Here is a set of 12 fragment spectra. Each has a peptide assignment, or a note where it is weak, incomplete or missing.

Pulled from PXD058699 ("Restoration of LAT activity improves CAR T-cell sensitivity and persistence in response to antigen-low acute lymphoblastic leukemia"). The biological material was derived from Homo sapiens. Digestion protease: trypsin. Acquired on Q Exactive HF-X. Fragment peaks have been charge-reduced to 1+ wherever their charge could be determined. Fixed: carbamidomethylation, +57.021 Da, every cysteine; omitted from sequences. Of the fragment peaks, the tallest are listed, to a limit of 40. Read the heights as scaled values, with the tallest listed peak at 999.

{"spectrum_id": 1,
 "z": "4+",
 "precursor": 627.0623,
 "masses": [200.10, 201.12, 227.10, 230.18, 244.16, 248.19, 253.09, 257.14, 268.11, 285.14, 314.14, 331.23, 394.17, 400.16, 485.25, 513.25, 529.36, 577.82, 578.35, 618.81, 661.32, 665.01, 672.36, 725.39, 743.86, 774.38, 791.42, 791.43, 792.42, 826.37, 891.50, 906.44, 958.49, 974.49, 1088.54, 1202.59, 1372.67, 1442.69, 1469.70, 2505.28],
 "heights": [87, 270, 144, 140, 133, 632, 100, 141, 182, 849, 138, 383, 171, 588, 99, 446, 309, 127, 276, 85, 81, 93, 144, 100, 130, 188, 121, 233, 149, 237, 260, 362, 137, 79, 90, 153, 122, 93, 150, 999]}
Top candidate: FHDLPSEK(+4)PESTNIDTEK(+4)T(ph)PK(+4) (high, 98%)
Error: -1.0 ppm | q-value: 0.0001 | Source protein: Solute carrier family 35 member F5 (SLC35F5, Q8WV83) | Organism: Homo sapiens
Ion assignments:
  227.10 internal-PE
  230.18 y2-H2O
  248.19 y2
  253.09 internal-HD
  257.14 a2
  285.14 b2
  314.14 internal-PSE
  331.23 y3-H3PO4
  400.16 b3
  485.25 a4
  513.25 b4
  661.32 y11++
  665.01 y17+++
  672.36 y5-H2O
  725.39 y13-H3PO4++
  743.86 b13++
  774.38 y13++
  791.42 y6
  826.37 b7
  906.44 y7
  1372.67 b12
  1469.70 b13-NH3

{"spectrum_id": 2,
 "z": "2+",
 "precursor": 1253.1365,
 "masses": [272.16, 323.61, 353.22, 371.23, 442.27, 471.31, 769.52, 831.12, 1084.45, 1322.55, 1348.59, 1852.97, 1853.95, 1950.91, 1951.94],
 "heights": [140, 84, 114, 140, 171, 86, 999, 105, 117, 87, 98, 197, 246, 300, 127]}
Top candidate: ASLVALPEQTASEEET(ph)PPPLLTK(+4) (very low, 35%) or ASLVALPEQTAS(ph)EEETPPPLLTK(+4) (very low, 15%) or ASLVALPEQT(ph)ASEEETPPPLLTK(+4) (very low, 10%)
Positional isomers that this scan does not fully resolve.
Ion assignments (first sequence):
  272.16 b3
  353.22 b4-H2O
  371.23 b4
  442.27 b5
  769.52 y7
  1852.97 y17-H3PO4
  1950.91 y17

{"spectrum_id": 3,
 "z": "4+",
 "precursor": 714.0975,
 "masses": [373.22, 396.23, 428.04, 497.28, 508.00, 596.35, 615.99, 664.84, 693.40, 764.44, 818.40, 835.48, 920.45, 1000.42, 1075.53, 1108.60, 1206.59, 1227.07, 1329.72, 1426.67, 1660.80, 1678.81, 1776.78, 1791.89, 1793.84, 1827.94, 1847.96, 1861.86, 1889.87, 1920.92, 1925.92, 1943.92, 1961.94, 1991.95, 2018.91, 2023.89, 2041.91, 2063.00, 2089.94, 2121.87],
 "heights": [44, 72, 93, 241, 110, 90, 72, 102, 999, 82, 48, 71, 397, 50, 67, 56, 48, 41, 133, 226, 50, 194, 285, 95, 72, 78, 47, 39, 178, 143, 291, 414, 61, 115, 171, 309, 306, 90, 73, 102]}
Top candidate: K(+4)IQQGEEEEK(+4)ES(ph)SGEIEAAPVTGTGR(+6) (low, 45%) or K(+4)IQQGEEEEK(+4)ESS(ph)GEIEAAPVTGTGR(+6) (low, 45%)
Positional isomers that this scan does not fully resolve.
Source protein: HEAT repeat-containing protein 6 (HEATR6, Q6AI08) | Organism: Homo sapiens
Ion assignments (first sequence):
  396.23 y4
  497.28 y5
  596.35 y6
  693.40 y7
  764.44 y8
  835.48 y9
  1075.53 b9
  1678.81 b15-H3PO4
  1776.78 b15
  1791.89 b16-H3PO4
  1861.86 a16
  1889.87 b16
  1920.92 b17-H3PO4
  1991.95 b18-H3PO4
  2018.91 b17
  2063.00 b19-H3PO4
  2089.94 b18

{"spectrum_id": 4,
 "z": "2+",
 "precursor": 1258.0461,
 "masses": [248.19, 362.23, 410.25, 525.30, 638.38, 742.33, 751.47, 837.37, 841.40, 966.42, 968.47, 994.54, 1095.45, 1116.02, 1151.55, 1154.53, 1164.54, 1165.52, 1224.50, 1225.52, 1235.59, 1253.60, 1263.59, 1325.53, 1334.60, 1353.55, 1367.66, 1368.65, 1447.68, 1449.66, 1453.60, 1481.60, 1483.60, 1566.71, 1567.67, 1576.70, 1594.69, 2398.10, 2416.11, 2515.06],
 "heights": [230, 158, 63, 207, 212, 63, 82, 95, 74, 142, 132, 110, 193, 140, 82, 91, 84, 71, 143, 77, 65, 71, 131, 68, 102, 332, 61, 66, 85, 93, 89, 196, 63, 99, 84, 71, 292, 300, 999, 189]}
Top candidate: DAPSLEEVEGHVADGS(ph)ATEMGTTK(+4) (low, 45%) or DAPSLEEVEGHVADGSAT(ph)EMGTTK(+4) (low, 40%)
Positional isomers that this scan does not fully resolve.
Source protein: Condensin complex subunit 2 (NCAPH, Q15003) | Organism: Homo sapiens
Ion assignments (first sequence):
  410.25 y4
  742.33 b7
  841.40 b8
  968.47 y10-H3PO4
  1116.02 y22-H3PO4++
  1151.55 y23-H3PO4++
  1154.53 y12-H3PO4
  1164.54 b11
  1235.59 a12
  1253.60 y13-H3PO4
  1263.59 b12
  1334.60 b13
  1447.68 y15-H3PO4
  1449.66 b14
  1576.70 y16-H3PO4

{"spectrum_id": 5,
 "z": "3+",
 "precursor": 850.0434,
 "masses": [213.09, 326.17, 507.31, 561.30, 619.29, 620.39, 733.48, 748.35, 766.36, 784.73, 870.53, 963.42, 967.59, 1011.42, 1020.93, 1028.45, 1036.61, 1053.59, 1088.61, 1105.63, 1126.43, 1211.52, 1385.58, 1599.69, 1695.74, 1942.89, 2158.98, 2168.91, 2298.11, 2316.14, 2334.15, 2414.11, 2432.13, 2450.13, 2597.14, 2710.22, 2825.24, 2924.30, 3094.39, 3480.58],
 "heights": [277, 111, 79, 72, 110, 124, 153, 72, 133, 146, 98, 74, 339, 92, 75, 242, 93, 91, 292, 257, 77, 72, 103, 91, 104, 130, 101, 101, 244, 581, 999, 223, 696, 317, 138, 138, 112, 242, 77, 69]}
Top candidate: R(+6)DANSS(ph)FFDNSSS(ph)PHLLDQLK(+4) (low, 40%) or R(+6)DANS(ph)SFFDNSSS(ph)PHLLDQLK(+4) (very low, 35%)
Positional isomers that this scan does not fully resolve.
Ion assignments (first sequence):
  507.31 y4
  619.29 b6-H3PO4
  620.39 y5
  733.48 y6
  766.36 b7-H3PO4
  870.53 y7
  967.59 y8
  1028.45 b9-H3PO4
  1036.61 y9-H3PO4
  1126.43 b9

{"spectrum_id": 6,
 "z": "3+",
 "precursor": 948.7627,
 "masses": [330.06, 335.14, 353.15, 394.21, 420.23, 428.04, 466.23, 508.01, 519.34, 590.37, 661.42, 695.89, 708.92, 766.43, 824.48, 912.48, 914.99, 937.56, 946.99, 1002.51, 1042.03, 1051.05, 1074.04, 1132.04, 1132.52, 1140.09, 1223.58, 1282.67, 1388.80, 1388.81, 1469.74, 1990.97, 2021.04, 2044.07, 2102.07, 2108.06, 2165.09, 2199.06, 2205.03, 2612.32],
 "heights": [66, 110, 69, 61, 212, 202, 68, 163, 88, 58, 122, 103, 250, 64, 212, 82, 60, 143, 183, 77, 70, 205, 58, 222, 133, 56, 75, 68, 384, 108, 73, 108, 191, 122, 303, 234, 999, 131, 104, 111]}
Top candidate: EAT(ph)SLGSQS(ph)YEDM(ox)R(+6)GILYAAPQLR(+6) (low, 55%) or EATS(ph)LGSQS(ph)YEDM(ox)R(+6)GILYAAPQLR(+6) (very low, 35%) or EAT(ph)SLGS(ph)QSYEDM(ox)R(+6)GILYAAPQLR(+6) (very low, 5%)
Positional isomers that this scan does not fully resolve.
Source protein: B-lymphocyte antigen CD19 (CD19, P15391) | Organism: Homo sapiens
Ion assignments (first sequence):
  519.34 y4
  590.37 y5
  661.42 y6
  708.92 y12++
  766.43 y13++
  824.48 y7
  912.48 y15++
  937.56 y8
  946.99 y16-H3PO4++
  1132.04 y19++
  1223.58 y21-NH3++
  1990.97 y16
  2021.04 y17-H3PO4
  2108.06 y18-H3PO4
  2165.09 y19-H3PO4

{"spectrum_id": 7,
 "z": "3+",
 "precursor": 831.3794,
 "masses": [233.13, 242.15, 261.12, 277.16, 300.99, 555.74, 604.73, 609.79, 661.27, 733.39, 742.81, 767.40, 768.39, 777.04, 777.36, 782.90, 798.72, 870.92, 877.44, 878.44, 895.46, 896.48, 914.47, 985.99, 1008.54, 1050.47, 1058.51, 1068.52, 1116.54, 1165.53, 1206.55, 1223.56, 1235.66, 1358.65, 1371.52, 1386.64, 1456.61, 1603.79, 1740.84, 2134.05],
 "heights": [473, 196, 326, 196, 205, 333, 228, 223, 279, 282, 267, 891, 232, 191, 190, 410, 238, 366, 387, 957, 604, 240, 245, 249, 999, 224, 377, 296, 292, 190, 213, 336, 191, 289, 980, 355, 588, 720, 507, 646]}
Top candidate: YPYSCR(+6)S(ph)QENILQGFSTSHK(+4) (low, 50%) or YPYS(ph)CR(+6)SQENILQGFSTSHK(+4) (low, 40%)
Positional isomers that this scan does not fully resolve.
Source protein: Leucine zipper protein 1 (LUZP1, Q86V48) | Organism: Homo sapiens
Ion assignments (first sequence):
  233.13 a2
  242.15 internal-LQ
  261.12 b2
  742.81 b11++
  767.40 y7
  798.72 precursor-H3PO4+++
  877.44 y8-H2O
  878.44 y8-NH3
  895.46 y8
  985.99 y17-H3PO4++
  1008.54 y9
  1050.47 b17-H2O++
  1235.66 y11
  1371.52 b10
  1386.64 b11-H3PO4
  2134.05 y18-H3PO4

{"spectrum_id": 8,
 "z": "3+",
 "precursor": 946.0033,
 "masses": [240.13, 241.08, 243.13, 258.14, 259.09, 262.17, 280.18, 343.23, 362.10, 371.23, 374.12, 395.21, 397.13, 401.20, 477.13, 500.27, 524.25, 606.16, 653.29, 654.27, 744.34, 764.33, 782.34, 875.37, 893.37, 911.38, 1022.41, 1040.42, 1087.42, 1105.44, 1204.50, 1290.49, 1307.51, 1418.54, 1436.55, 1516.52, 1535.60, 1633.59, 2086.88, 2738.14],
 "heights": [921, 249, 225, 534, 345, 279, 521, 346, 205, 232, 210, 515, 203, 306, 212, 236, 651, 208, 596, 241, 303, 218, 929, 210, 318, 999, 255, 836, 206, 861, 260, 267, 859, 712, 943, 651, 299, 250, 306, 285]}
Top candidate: VSALEEDMDDVES(ph)S(ph)EEEEEEDEK(+4) (high, 99%)
Error: -1.2 ppm | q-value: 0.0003 | Source protein: Pre-mRNA-splicing factor 38A (PRPF38A, Q8NAV1) | Organism: Homo sapiens
Ion assignments:
  240.13 b3-H2O
  241.08 internal-EE-H2O
  243.13 internal-LE
  258.14 b3
  259.09 internal-EE
  262.17 y2-H2O
  280.18 y2
  343.23 a4
  362.10 internal-DMD
  371.23 b4
  374.12 internal-EED
  395.21 y3
  401.20 internal-SALE
  477.13 internal-DMDD
  500.27 b5
  524.25 y4
  653.29 y5
  744.34 b7
  764.33 y6-H2O
  782.34 y6
  875.37 b8
  893.37 y7-H2O
  911.38 y7
  1022.41 y8-H2O
  1040.42 y8
  1087.42 b10-H2O
  1105.44 b10
  1204.50 b11
  1633.59 y13-H3PO4

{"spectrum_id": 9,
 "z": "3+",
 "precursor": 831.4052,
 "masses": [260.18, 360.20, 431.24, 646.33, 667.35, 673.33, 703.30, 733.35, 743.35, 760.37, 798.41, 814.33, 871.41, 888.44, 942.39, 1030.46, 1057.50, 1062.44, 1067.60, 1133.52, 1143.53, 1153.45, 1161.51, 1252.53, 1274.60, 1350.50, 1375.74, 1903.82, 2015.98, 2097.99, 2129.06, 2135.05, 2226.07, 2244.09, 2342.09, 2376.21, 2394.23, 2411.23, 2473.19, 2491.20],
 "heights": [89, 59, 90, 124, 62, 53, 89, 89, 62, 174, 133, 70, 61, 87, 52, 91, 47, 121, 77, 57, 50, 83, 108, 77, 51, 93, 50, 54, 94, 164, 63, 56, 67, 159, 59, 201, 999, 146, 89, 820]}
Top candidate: R(+6)PPS(ph)SSSSSSASSYTGR(+6)PIELDK(+4) (very low, 10%) or R(+6)PPSS(ph)SSSSSASSYTGR(+6)PIELDK(+4) (very low, 10%) or R(+6)PPSSS(ph)SSSSASSYTGR(+6)PIELDK(+4) (very low, 10%) or R(+6)PPSSSS(ph)SSSASSYTGR(+6)PIELDK(+4) (very low, 10%)
Positional isomers that this scan does not fully resolve.
Ion assignments (first sequence):
  260.18 b2
  1057.50 b20++
  1375.74 y12
  2015.98 b20-H3PO4
  2129.06 b21-H3PO4
  2135.05 y21-H3PO4
  2244.09 b22-H3PO4
  2342.09 b22

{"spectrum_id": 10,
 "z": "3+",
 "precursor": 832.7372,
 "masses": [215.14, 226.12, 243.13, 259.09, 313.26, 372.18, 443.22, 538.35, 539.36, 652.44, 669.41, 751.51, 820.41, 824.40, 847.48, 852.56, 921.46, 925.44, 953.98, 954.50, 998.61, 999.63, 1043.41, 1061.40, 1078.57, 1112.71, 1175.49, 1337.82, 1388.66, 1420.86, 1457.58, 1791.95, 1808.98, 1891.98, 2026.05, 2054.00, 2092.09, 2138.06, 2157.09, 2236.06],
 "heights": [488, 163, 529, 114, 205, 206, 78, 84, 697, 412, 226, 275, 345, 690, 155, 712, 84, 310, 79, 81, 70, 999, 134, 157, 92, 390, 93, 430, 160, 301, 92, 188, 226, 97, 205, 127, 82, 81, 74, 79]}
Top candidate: IEEAM(ox)DGSET(ph)PQLFTVLPEK(+4)R(+6) (medium, 80%) or IEEAM(ox)DGS(ph)ETPQLFTVLPEK(+4)R(+6) (very low, 15%)
Positional isomers that this scan does not fully resolve.
Source protein: Splicing factor 3B subunit 2 (SF3B2, Q13435) | Organism: Homo sapiens
Ion assignments (first sequence):
  215.14 a2
  226.12 internal-PQ
  243.13 b2
  259.09 internal-EE
  313.26 y2
  372.18 b3
  443.22 b4
  539.36 y4
  652.44 y5
  669.41 y11++
  751.51 y6
  847.48 y15-H3PO4++
  852.56 y7
  953.98 y16++
  999.63 y8
  1112.71 y9
  1337.82 y11
  1420.86 y12-H3PO4
  1808.98 y16-H3PO4
  2054.00 y17
  2236.06 y19-H2O

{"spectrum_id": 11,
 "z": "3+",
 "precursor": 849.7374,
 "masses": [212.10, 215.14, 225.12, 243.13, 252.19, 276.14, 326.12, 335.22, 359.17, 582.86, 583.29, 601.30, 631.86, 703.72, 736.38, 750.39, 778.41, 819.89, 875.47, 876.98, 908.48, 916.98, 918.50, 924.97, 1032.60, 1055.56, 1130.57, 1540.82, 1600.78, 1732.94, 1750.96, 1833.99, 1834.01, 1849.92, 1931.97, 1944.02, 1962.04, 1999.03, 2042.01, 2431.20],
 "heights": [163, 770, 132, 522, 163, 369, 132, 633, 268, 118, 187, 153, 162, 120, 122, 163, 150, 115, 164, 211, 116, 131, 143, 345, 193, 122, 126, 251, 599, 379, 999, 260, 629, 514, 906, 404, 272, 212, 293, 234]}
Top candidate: ELFQT(ph)PICTDK(+4)PTTHEK(+4)T(ph)TK(+4) (medium, 65%) or ELFQT(ph)PICTDK(+4)PTTHEK(+4)TT(ph)K(+4) (very low, 15%) or ELFQT(ph)PICTDK(+4)PTT(ph)HEK(+4)TTK(+4) (very low, 5%)
Positional isomers that this scan does not fully resolve.
Source protein: Proliferation marker protein Ki-67 (MKI67, P46013) | Organism: Homo sapiens
Ion assignments (first sequence):
  215.14 a2
  225.12 b2-H2O
  243.13 b2
  252.19 y2
  276.14 internal-FQ
  335.22 y3-H3PO4
  582.86 y10-H3PO4++
  601.30 b5-H3PO4
  631.86 y10++
  819.89 y13++
  924.97 y15++
  1032.60 y9-H3PO4
  1130.57 y9
  1540.82 y13-H3PO4
  1750.96 y15-H3PO4
  1931.97 y16-H3PO4

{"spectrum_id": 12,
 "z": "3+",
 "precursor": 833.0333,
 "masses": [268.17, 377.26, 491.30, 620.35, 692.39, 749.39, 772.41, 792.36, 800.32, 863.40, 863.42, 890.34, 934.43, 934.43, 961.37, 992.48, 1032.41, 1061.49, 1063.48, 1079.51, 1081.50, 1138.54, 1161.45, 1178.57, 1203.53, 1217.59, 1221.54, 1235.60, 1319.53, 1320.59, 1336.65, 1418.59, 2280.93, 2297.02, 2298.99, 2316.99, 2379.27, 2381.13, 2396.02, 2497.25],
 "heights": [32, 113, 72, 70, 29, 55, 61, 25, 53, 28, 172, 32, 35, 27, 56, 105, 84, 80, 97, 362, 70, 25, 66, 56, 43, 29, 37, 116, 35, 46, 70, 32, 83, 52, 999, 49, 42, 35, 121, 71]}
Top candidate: SR(+6)EQS(ph)SEAAETGVSENEENPVR(+6) (low, 45%) or SR(+6)EQSS(ph)EAAETGVSENEENPVR(+6) (very low, 35%) or S(ph)R(+6)EQSSEAAETGVSENEENPVR(+6) (very low, 15%)
Positional isomers that this scan does not fully resolve.
Source protein: Sister chromatid cohesion protein PDS5 homolog A (PDS5A, Q29RF7) | Organism: Homo sapiens
Ion assignments (first sequence):
  377.26 y3
  491.30 y4
  620.35 y5
  749.39 y6
  792.36 b7-H3PO4
  863.40 b8-H3PO4
  863.42 y7
  890.34 b7
  934.43 b9-H3PO4
  961.37 b8
  992.48 y8
  1032.41 b9
  1061.49 y9-H2O
  1063.48 b10-H3PO4
  1079.51 y9
  1161.45 b10
  1178.57 y10
  1217.59 y11-H2O
  1221.54 b12-H3PO4
  1235.60 y11
  1319.53 b12
  1336.65 y12
  1418.59 b13